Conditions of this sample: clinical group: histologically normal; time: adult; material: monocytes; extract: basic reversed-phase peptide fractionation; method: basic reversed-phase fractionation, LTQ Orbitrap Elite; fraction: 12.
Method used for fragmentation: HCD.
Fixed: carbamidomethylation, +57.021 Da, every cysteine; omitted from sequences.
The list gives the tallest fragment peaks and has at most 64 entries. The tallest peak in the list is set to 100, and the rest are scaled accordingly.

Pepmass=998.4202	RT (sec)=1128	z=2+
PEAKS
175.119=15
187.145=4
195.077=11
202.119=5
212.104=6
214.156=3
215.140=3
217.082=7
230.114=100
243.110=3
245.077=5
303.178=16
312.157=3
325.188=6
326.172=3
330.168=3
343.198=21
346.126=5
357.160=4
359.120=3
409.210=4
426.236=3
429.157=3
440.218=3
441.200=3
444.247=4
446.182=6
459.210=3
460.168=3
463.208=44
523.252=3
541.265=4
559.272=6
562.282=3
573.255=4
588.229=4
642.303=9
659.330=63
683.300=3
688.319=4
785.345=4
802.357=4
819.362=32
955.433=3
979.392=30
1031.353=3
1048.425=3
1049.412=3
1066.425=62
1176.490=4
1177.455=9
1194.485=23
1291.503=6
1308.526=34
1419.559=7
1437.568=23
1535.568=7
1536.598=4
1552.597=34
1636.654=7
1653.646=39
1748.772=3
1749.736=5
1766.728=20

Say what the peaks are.
230.114 is b2+, 659.330 is y5+, 1066.425 is y8+, 463.208 is y3+, 1653.646 is y13+, 1552.597 is y12+, 1308.526 is y10+, 819.362 is y6+, 979.392 is y7+, 1194.485 is y9+, 1437.568 is y11+, 343.198 is b3+, 1766.728 is y14+, 303.178 is y2+, 175.119 is y1+, 1177.455 is y9-NH3+, 642.303 is y5-NH3+, 217.082 is internal TD, 1535.568 is y12-NH3+, 1419.559 is y11-H2O+, 325.188 is b3-H2O+, 559.272 is b5+, 212.104 is b2-H2O+, 446.182 is y3-NH3+, 1291.503 is y10-NH3+, 346.126 is internal TDE, 202.119 is a2+, 245.077 is internal DE, 802.357 is b7+, 444.247 is b4+, 357.160 is internal CPV, 187.145 is internal LT-CO, 688.319 is b6+, 541.265 is b5-H2O+, 460.168 is internal TDEN, 426.236 is b4-H2O+, 215.140 is internal LT, 562.282 is y4+, 326.172 is b3-NH3+, 330.168 is internal LTD, 359.120 is internal DEN, 312.157 is internal LTD-H2O, 459.210 is internal LTDE, 243.110 is internal NQ

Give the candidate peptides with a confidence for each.
TQLTDENQSCCPVCQR
Posterior probability: 99%

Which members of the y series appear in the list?
y1, y2, y3, y4, y5, y6, y7, y8, y9, y10, y11, y12, y13 and y14.

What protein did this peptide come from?
DNA repair protein RAD50 (RAD50, Q92878), residues 671 to 686.

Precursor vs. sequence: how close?
The computed m/z is 998.4195; the error is therefore +0.7 ppm.

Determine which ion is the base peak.
The ion at m/z 230.114 is b2+, corresponding to the first 2 residues (TQ), charge 1+.